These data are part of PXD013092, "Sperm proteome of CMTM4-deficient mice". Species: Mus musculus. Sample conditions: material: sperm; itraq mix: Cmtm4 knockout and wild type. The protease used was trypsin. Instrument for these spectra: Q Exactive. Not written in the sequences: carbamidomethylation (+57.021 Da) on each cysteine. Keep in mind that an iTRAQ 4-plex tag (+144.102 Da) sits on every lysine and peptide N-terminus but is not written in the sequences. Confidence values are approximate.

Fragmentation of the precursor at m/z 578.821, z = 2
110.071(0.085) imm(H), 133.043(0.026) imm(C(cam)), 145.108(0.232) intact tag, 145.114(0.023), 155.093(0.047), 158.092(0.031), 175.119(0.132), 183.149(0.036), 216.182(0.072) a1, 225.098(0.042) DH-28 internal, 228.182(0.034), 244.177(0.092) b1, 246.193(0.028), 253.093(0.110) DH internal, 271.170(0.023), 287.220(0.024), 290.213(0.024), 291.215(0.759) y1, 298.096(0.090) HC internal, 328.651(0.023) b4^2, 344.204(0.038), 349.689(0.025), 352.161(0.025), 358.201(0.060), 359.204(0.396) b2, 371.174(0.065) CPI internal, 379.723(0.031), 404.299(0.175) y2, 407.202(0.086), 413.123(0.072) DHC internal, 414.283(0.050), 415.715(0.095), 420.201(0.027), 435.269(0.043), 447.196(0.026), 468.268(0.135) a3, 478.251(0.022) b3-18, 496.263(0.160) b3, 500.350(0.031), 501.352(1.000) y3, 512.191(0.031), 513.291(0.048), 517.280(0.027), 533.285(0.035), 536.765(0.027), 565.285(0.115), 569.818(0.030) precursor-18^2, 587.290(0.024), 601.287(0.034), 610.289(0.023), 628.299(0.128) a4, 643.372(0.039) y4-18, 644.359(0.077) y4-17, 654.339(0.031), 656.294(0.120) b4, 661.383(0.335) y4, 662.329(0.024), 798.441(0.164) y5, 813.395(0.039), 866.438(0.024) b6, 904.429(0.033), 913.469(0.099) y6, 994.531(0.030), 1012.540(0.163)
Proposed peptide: VDHCPIK [very strong, 99%]
PTMs: only the fixed ones
Theoretical neutral mass: 1155.6314 Da
Cleavages seen: 6 of 6
Protein: Peptidyl-prolyl cis-trans isomerase FKBP2 (Fkbp2, P45878)
Organism: Mus musculus